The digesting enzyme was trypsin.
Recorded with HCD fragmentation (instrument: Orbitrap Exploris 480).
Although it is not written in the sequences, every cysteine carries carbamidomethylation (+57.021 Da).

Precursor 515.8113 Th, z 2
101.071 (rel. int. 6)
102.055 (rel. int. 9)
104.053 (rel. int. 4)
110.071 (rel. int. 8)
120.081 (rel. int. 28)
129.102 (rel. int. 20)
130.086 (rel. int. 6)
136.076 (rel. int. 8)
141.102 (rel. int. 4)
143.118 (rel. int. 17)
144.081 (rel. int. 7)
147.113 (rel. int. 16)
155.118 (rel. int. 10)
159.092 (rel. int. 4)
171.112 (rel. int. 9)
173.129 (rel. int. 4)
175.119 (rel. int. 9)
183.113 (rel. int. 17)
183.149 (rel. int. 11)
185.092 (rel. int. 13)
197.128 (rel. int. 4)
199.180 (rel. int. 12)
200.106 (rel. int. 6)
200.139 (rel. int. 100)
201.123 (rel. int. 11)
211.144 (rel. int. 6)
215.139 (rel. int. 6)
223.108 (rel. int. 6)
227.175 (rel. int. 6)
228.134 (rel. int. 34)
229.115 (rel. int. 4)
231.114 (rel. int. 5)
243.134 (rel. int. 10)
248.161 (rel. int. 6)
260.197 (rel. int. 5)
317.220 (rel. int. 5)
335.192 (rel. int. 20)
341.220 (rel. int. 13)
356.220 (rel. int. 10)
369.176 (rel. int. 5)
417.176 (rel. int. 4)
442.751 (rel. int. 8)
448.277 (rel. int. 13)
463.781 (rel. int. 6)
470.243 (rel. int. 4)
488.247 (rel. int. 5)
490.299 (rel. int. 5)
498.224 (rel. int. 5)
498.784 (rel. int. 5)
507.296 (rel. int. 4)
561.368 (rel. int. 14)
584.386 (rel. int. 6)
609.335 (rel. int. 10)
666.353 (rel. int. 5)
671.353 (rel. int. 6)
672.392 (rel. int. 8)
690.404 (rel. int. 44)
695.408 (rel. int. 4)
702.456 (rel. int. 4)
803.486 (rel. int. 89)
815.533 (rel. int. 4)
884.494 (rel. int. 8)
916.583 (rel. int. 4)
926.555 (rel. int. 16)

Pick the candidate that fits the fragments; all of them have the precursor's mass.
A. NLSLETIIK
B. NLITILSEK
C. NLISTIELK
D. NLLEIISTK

The peptide is NLLEIISTK (D). For the b and y ions, the match counts are 6 for A, 7 for B, 8 for C and 10 for D.

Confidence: 0.99
Fragment assignments:
mz,ion
102.055,immonium E
129.102,y1-H2O
130.086,y1-NH3
147.113,y1
173.129,IS-CO internal
183.113,IS-H2O internal
199.180,LL-CO internal
200.139,a2
201.123,IS internal
215.139,LE-CO internal
227.175,LL internal
228.134,b2
243.134,LE internal
248.161,y2
335.192,y3
341.220,b3
356.220,LLE internal
448.277,y4
507.296,precursor-NH3^2
561.368,y5
672.392,y6-H2O
690.404,y6
803.486,y7
916.583,y8